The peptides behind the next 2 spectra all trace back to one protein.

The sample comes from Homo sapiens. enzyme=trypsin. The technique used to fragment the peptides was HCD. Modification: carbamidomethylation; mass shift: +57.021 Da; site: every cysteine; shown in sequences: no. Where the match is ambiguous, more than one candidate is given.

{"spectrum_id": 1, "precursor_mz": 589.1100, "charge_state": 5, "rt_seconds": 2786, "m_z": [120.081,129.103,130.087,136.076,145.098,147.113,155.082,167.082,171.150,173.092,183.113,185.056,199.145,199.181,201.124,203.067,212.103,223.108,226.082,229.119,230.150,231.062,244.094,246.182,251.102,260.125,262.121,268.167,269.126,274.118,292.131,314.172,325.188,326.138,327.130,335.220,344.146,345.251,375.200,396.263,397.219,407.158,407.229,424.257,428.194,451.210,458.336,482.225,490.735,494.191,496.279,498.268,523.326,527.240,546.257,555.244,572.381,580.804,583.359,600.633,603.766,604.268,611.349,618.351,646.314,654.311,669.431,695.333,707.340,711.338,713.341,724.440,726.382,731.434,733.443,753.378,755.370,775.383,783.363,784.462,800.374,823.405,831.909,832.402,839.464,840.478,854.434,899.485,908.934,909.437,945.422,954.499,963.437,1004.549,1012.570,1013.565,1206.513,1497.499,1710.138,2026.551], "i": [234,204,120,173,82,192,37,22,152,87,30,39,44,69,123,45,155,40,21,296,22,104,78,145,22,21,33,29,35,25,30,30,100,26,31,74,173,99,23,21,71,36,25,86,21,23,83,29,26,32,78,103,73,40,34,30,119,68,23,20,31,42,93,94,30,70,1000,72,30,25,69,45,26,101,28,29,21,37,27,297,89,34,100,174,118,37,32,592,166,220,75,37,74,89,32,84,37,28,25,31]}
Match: FNQHSVSYQDLTKNPGLLDDPNLVVK
Confidence: 99%
Interpreted peaks: 120.08 [imm. F], 129.10 [y1-H2O], 130.09 [y1-NH3], 136.08 [imm. Y], 147.11 [y1], 155.08 [internal-PG], 171.15 [internal-VV-CO], 199.15 [internal-VV], 201.12 [internal-DL-CO], 203.07 [internal-DD-CO], 212.10 [internal-NP], 223.11 [internal-SY-CO], 229.12 [internal-DL], 230.15 [internal-TK], 231.06 [internal-DD], 244.09 [internal-QD], 246.18 [y2], 251.10 [internal-SY], 262.12 [b2], 268.17 [internal-PGL], 269.13 [internal-NPG], 292.13 [internal-YQ], 325.19 [internal-PNL], 327.13 [internal-DPN], 335.22 [y6++], 344.15 [internal-LDD], 345.25 [y3], 397.22 [internal-KNPG], 407.16 [internal-YQD], 424.26 [internal-PNLV], 458.34 [y4], 482.23 [b8++], 494.19 [internal-SYQD], 496.28 [internal-PGLLD], 498.27 [y9-NH3++], 523.33 [internal-PNLVV], 527.24 [b4], 546.26 [b9++], 572.38 [y5], 603.77 [b10++], 604.27 [b10++ isotope], 669.43 [y6], 695.33 [b6-H2O], 713.34 [b6], 784.46 [y7], 800.37 [b7], 831.91 [b14++], 899.49 [y8], 908.93 [b16++], 909.44 [b16++ isotope], 945.42 [b8-H2O], 963.44 [b8], 1012.57 [y9], 1206.51 [b10]

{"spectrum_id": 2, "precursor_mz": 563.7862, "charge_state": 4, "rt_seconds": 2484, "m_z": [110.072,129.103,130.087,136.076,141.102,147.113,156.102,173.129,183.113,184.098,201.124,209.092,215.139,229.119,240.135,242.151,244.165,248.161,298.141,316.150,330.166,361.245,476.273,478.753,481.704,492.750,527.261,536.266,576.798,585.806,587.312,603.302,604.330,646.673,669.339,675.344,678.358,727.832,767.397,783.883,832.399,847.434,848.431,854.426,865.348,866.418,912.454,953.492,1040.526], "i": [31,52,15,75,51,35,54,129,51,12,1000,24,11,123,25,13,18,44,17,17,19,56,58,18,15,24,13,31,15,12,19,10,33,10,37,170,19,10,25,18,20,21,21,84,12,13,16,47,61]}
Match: DISLEKFNQHSVSYQDLTK
Confidence: 99%
Interpreted peaks: 110.07 [imm. H], 129.10 [y1-H2O], 130.09 [y1-NH3], 136.08 [imm. Y], 147.11 [y1], 201.12 [a2], 215.14 [internal-LT], 229.12 [b2], 248.16 [y2], 298.14 [b3-H2O], 316.15 [b3], 330.17 [internal-SLE], 361.25 [y3], 476.27 [y4], 604.33 [y5], 675.34 [y17+++], 767.40 [y6], 783.88 [y13++], 854.43 [y7], 912.45 [y15++], 953.49 [y8], 1040.53 [y9]

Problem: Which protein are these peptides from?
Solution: Phosphatidate phosphatase LPIN3 (LPIN3, Q9BQK8).

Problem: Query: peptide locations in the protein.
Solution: DISLEKFNQHSVSYQDLTK (451-469), FNQHSVSYQDLTKNPGLLDDPNLVVK (457-482).

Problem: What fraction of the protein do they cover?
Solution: 32 of 851 residues (4%).